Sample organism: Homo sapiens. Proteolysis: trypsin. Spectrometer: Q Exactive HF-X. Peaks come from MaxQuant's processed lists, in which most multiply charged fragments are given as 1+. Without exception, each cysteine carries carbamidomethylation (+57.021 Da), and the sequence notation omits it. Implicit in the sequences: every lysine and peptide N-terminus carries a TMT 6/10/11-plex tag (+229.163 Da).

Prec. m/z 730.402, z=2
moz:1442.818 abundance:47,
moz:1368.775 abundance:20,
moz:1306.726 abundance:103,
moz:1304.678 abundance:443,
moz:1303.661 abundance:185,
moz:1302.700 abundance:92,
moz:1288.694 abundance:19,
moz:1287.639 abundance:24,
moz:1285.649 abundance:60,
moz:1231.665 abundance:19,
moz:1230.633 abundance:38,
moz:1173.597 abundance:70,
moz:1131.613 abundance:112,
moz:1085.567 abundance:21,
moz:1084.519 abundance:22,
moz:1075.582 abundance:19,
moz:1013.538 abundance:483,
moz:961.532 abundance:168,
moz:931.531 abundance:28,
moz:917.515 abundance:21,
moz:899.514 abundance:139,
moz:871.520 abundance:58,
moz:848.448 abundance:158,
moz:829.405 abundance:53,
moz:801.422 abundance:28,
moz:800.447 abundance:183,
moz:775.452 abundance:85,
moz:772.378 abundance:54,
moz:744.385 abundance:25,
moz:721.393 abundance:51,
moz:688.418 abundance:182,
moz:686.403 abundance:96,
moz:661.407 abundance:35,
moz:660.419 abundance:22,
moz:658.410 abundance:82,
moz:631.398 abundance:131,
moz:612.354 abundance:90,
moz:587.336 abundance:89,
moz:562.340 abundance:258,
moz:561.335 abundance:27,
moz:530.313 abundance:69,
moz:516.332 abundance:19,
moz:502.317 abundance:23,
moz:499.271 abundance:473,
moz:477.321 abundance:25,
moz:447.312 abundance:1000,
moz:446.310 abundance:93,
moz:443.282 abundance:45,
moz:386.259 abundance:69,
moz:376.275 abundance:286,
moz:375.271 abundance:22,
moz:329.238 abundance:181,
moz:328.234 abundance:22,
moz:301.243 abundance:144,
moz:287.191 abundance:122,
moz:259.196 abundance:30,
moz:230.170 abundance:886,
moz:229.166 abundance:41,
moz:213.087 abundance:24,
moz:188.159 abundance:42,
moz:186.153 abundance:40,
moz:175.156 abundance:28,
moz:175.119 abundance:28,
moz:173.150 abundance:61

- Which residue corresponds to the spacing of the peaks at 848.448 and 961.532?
  Delta = 113.084; match: leucine or isoleucine (L/I) (residue mass 113.084).

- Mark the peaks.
  230.170: intact tag, 499.271: b3, 376.275: y1, 688.418: y5, 961.532: y7, 848.448: y6, 631.398: y4, 287.191: b1, 612.354: b4, 772.378: b5, 829.405: b6, 721.393: parent-18^2+, 259.196: a1, 477.321: y2, 744.385: a5, 1084.519: b9, 516.332: y3-18

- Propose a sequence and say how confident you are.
  GPDICGPGTK, confident, 99%

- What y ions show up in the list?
  y1, y2, y4, y5, y6 and y7.

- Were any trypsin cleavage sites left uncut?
  None present.

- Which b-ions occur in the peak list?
  b1, b3, b4, b5, b6 and b9.